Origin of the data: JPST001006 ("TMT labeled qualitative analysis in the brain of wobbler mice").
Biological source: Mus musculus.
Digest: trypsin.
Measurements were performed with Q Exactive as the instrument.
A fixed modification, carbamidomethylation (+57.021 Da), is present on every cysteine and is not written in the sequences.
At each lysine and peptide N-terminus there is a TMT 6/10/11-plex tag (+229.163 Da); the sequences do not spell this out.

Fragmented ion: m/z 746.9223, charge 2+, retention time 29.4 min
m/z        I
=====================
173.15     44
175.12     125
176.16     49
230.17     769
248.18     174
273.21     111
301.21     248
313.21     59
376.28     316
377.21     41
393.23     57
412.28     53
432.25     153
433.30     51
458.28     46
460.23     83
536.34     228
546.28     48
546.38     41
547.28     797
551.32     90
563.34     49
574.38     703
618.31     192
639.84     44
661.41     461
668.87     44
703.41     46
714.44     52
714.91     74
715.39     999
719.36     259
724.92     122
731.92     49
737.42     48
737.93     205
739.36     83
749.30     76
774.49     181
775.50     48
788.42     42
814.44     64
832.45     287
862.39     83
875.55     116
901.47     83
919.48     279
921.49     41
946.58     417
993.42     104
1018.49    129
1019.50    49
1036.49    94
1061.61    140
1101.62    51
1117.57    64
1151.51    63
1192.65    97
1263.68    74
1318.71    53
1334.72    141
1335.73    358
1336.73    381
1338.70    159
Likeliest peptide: AMDATLSPTK (99%)
Modifications: only the fixed ones | Elemental formula: C59[13C]8H115N13[15N]2O20S | Share of listed intensity explained: 56% | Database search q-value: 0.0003 | From protein: Microtubule-actin cross-linking factor 1, isoforms 1/2/3/4 (Macf1, Q9QXZ0) | Protein's organism: Mus musculus | Measured neutral mass: 1491.830 Da | Stretches of unproven order: P8-T9
Fragment annotation: 376.28 -> y(1)+, 574.38 -> y(3)+, 661.41 -> y(4)+, 774.49 -> y(5)+, 875.55 -> y(6)+, 946.58 -> y(7)+, 1061.61 -> y(8)+, 1192.65 -> y(9)+, 301.21 -> b(1)+, 432.25 -> b(2)+, 547.28 -> b(3)+, 618.31 -> b(4)+, 719.36 -> b(5)+, 832.45 -> b(6)+, 919.48 -> b(7)+, 1117.57 -> b(9)+, 814.44 -> b(6)-H2O+, 901.47 -> b(7)-H2O+, 273.21 -> a(1)+, 737.93 -> precursor-H2O++, 230.17 -> intact tag